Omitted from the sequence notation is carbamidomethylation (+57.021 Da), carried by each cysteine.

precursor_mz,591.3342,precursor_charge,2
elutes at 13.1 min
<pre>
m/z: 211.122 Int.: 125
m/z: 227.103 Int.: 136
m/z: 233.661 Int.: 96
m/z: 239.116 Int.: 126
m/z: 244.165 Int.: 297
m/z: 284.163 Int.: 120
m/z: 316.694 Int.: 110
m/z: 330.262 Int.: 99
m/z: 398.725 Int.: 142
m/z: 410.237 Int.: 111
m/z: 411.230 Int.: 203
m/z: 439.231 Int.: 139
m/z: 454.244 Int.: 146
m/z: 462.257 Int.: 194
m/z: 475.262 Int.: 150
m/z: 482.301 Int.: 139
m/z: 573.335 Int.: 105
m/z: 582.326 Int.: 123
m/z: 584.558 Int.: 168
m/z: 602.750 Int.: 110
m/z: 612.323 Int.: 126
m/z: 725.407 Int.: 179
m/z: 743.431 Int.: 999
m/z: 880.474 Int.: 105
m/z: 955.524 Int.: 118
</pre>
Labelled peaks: 743.431 y6, 462.257 y3, 725.407 y6-H2O, 439.231 b4, 482.301 internal PLAK[+72.0211], 239.116 internal TH, 582.326 precursor-H2O²⁺, 284.163 b3-H2O, 880.474 y7
ID: VTTHPLAK[+72.0211]DK
Estimated confidence: very low
Measured neutral mass: 1180.654 Da

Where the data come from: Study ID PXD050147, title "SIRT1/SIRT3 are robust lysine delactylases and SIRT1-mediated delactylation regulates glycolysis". The specimen is from Homo sapiens. Experimental condition: strain: HepG2; material: cells; health: hepatoblastoma; genotype: SIRT1 knockout; extract: lysine lactylation peptide enrichment (pan anti-Kla). Digestion enzyme: trypsin. Note that the data were acquired on Q Exactive HF with HCD fragmentation.